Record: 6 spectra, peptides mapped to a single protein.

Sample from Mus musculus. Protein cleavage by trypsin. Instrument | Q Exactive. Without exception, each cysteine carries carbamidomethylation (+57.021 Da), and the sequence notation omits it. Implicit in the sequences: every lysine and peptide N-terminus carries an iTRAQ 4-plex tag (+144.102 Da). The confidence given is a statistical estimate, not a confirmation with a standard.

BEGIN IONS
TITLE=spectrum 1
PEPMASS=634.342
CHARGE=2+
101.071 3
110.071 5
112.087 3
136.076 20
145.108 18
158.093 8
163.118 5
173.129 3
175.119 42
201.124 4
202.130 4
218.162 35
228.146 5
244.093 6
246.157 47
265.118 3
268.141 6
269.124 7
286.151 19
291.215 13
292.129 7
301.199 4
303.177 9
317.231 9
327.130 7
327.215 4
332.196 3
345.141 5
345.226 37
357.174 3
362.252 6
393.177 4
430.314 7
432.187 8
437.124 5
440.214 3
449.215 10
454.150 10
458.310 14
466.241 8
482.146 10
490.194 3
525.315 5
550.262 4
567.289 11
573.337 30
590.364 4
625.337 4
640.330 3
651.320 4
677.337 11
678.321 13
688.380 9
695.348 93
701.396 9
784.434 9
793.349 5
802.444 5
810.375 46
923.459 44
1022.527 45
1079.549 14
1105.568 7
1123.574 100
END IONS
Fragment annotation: 175.119 (y_1 +R); 303.177 (y_2 +Q); 466.241 (y_3 +Y); 567.289 (y_4 +T); 695.348 (y_5 +Q); 810.375 (y_6 +D); 923.459 (y_7 +I); 1022.527 (y_8 +V); 246.157 (b_1 +T); 345.226 (b_2 +V); 458.310 (b_3 +I); 573.337 (b_4 +D); 701.396 (b_5 +Q); 802.444 (b_6 +T); 158.093 (y_1-17); 286.151 (y_2-17); 449.215 (y_3-17); 550.262 (y_4-17); 677.337 (y_5-18); 678.321 (y_5-17); 793.349 (y_6-17); 327.215 (b_2-18); 784.434 (b_6-18); 218.162 (a_1); 317.231 (a_2); 430.314 (a_3); 625.337 (parent-18^2); 244.093 (internal DQ); 265.118 (internal TY); 292.129 (internal YQ); 327.130 (internal DQT-18); 345.141 (internal DQT); 393.177 (internal QTY); 101.071 (Q immonium); 112.087 (R-17 immonium); 136.076 (Y immonium); 145.108 (intact tag)
Candidate peptides: {"TVIDQTYQR": "99%"}

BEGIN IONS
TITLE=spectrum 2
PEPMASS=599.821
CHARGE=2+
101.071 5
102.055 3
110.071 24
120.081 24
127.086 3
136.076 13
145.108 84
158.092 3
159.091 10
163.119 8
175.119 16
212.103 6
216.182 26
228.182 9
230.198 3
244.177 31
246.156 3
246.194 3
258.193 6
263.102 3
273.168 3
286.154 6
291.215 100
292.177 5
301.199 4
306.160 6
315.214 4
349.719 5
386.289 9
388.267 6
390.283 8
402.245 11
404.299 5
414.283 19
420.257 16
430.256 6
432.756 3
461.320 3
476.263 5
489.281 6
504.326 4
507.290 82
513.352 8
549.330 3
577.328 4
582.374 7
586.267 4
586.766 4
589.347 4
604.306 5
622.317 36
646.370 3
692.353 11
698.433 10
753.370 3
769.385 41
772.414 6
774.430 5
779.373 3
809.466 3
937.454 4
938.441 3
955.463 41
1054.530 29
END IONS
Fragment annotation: 291.215 (y_1 +K); 420.257 (y_2 +E); 507.290 (y_3 +S); 622.317 (y_4 +D); 769.385 (y_5 +F); 955.463 (y_6 +W); 244.177 (b_1 +V); 430.256 (b_2 +W); 577.328 (b_3 +F); 692.353 (b_4 +D); 402.245 (y_2-18); 489.281 (y_3-18); 604.306 (y_4-18); 937.454 (y_6-18); 938.441 (y_6-17); 216.182 (a_1); 549.330 (a_3); 263.102 (internal FD); 102.055 (E immonium); 120.081 (F immonium); 159.091 (W immonium); 145.108 (intact tag)
Candidate peptides: {"VWFDSEK": "99%"}

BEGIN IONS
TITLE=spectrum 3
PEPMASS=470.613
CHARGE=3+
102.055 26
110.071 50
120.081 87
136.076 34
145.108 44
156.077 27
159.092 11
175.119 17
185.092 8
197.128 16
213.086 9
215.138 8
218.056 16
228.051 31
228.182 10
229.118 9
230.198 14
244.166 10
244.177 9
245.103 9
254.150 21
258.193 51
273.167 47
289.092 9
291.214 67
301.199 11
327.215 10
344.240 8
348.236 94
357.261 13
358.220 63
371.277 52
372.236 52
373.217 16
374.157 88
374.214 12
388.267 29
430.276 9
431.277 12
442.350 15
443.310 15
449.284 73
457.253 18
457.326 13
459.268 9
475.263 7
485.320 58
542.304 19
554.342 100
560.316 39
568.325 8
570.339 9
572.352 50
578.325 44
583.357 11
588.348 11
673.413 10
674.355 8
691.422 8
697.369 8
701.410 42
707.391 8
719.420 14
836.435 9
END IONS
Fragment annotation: 291.214 (y_1 +K); 348.236 (y_2 +G); 449.284 (y_3 +T); 578.325 (y_4 +E); 273.167 (b_1 +Q); 372.236 (b_2 +V); 485.320 (b_3 +L); 572.352 (b_4 +S); 719.420 (b_5 +F); 431.277 (y_3-18); 560.316 (y_4-18); 554.342 (b_4-18); 701.410 (b_5-18); 344.240 (a_2); 457.326 (a_3); 691.422 (a_5); 102.055 (E immonium); 120.081 (F immonium); 145.108 (intact tag)
Candidate peptides: {"QVLSFIETGK": "99%"}

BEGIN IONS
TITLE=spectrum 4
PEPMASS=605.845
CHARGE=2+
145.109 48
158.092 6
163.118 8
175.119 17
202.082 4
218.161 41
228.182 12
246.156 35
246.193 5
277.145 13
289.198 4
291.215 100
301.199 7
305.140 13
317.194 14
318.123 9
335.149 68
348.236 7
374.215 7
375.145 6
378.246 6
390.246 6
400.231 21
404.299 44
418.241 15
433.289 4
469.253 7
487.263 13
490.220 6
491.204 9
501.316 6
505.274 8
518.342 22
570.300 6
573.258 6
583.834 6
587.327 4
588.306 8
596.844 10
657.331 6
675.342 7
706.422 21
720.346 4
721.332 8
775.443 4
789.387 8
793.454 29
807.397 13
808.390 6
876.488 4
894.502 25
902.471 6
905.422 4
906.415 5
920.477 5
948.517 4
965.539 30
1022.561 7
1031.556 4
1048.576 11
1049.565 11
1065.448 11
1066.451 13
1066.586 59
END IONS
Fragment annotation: 291.215 (y_1 +K); 404.299 (y_2 +L); 518.342 (y_3 +N); 706.422 (y_5 +TS); 793.454 (y_6 +S); 894.502 (y_7 +T); 965.539 (y_8 +A); 246.156 (b_1 +T); 317.194 (b_2 +A); 418.241 (b_3 +T); 505.274 (b_4 +S); 807.397 (b_7 +TSN); 920.477 (b_8 +L); 501.316 (y_3-17); 775.443 (y_6-18); 876.488 (y_7-18); 948.517 (y_8-17); 400.231 (b_3-18); 487.263 (b_4-18); 588.306 (b_5-18); 675.342 (b_6-18); 789.387 (b_7-18); 902.471 (b_8-18); 218.161 (a_1); 289.198 (a_2); 390.246 (a_3); 596.844 (parent-18^2); 202.082 (internal SN); 145.109 (intact tag)
Candidate peptides: {"TATSTSNLK": "99%"}

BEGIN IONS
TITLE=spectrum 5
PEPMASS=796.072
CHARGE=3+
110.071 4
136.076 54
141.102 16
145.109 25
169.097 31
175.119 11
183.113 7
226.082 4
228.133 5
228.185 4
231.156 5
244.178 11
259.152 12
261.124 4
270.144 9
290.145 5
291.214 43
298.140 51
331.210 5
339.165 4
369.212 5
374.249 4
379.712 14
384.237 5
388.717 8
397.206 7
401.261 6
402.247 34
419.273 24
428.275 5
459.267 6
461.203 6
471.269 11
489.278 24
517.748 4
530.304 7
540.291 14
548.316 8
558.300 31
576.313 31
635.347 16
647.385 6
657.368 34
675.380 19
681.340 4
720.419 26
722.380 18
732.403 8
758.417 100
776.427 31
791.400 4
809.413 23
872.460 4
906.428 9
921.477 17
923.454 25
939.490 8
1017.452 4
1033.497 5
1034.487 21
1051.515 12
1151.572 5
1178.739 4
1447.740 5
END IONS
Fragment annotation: 291.214 (y_1 +K); 419.273 (y_2 +Q); 548.316 (y_3 +E); 635.347 (y_4 +S); 722.380 (y_5 +S); 809.413 (y_6 +S); 923.454 (y_7 +N); 1051.515 (y_8 +Q); 244.178 (b_1 +V); 331.210 (b_2 +S); 402.247 (b_3 +A); 489.278 (b_4 +S); 576.313 (b_5 +S); 675.380 (b_6 +V); 776.427 (b_7 +T); 939.490 (b_8 +Y); 401.261 (y_2-18); 530.304 (y_3-18); 791.400 (y_6-18); 906.428 (y_7-17); 1033.497 (y_8-18); 1034.487 (y_8-17); 517.748 (y_8-17^2); 384.237 (b_3-18); 471.269 (b_4-18); 558.300 (b_5-18); 657.368 (b_6-18); 758.417 (b_7-18); 921.477 (b_8-18); 374.249 (a_3); 647.385 (a_6); 141.102 (internal PA-28); 169.097 (internal PA); 228.133 (internal VQ); 261.124 (internal YP); 298.140 (internal PAE); 397.206 (internal PAEV); 461.203 (internal YPAE); 136.076 (Y immonium); 145.109 (intact tag)
Candidate peptides: {"VSASSVTYPAEVQNSSSEQK": "99%"}

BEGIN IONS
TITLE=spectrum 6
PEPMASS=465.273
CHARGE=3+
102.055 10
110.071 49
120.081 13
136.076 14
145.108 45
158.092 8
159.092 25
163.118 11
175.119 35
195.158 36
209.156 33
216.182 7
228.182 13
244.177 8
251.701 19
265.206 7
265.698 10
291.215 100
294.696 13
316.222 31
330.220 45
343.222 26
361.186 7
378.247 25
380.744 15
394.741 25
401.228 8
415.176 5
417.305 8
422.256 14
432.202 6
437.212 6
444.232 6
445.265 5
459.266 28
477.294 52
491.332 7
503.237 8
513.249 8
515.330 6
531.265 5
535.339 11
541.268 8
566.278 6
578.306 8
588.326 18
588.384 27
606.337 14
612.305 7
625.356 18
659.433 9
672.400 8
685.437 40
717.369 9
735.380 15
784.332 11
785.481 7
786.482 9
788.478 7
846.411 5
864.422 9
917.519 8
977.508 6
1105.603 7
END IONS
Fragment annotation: 291.215 (y_1 +K); 477.294 (y_2 +W); 606.337 (y_3 +E); 735.380 (y_4 +E); 864.422 (y_5 +E); 977.508 (y_6 +I); 417.305 (b_1 +K); 209.156 (b_1^2); 265.698 (b_2^2 +I); 659.433 (b_3 +E); 330.220 (b_3^2); 788.478 (b_4 +E); 394.741 (b_4^2); 917.519 (b_5 +E); 459.266 (b_5^2); 588.326 (y_3-18); 717.369 (y_4-18); 846.411 (y_5-18); 102.055 (E immonium); 159.092 (W immonium); 145.108 (intact tag)
Candidate peptides: {"KIEEEWK": "99%"}

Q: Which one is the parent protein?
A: Fibrous sheath-interacting protein 2 (Fsip2, A2ARZ3).